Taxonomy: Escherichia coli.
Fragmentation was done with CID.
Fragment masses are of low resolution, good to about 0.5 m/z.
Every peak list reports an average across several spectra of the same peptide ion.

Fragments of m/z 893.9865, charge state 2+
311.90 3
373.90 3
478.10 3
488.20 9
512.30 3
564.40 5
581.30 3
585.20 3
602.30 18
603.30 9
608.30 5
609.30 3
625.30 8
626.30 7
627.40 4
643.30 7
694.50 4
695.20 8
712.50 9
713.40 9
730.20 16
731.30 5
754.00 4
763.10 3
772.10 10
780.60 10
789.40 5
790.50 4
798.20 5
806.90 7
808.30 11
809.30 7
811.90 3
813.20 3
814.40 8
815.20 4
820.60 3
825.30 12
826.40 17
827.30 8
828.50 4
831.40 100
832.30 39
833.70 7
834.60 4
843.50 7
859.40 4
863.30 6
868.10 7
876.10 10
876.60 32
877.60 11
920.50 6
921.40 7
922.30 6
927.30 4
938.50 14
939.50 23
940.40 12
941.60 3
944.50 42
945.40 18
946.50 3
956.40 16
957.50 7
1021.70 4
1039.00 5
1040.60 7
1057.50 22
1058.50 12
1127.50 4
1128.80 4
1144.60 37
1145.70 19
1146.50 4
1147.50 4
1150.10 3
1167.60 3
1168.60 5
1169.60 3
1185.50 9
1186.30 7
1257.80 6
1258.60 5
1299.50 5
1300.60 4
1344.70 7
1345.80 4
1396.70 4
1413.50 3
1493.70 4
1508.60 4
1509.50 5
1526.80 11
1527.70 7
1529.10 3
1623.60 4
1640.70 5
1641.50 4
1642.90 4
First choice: INTNSLSLITQNNINK
Confidence: 0.99
Modified residues: none
Formula: C75H131N23O27
Monoisotopic mass: 1785.9585 Da
Share of listed intensity explained: 65%
Backbone bonds with an ion: 9 of 15
Protein match: Flagellin (fliC, P04949)
Species: Escherichia coli
Stretches of unproven order: I1-N2, T3-N4, S5-L6, S7-L8, T10-Q11, N13-I14
Labelled peaks: 488.20 -> y4, 602.30 -> y5, 831.40 -> y7, 944.50 -> y8, 1144.60 -> y10, 1344.70 -> y12, 780.60 -> y14++, 643.30 -> b6, 843.50 -> b8, 956.40 -> b9, 1185.50 -> b11, 1299.50 -> b12, 1526.80 -> b14, 1640.70 -> b15, 585.20 -> y5-NH3, 814.40 -> y7-NH3, 1127.50 -> y10-NH3, 512.30 -> b5-H2O, 625.30 -> b6-H2O, 825.30 -> b8-H2O, 826.40 -> b8-NH3, 938.50 -> b9-H2O, 939.50 -> b9-NH3, 1167.60 -> b11-H2O, 1168.60 -> b11-NH3, 1396.70 -> b13-NH3, 712.50 -> b7-H2O or y6-H2O, 713.40 -> b7-NH3 or y6-NH3, 730.20 -> b7 or y6, 1057.50 -> y9 or b10, 603.30 -> y5 iso1, 827.30 -> b8-NH3 iso1, 832.30 -> y7 iso1, 940.40 -> b9-NH3 iso1, 945.40 -> y8 iso1, 957.50 -> b9 iso1, 1145.70 -> y10 iso1, 1169.60 -> b11-NH3 iso1, 1186.30 -> b11 iso1, 1300.60 -> b12 iso1, 1345.80 -> y12 iso1, 1527.70 -> b14 iso1, 1641.50 -> b15 iso1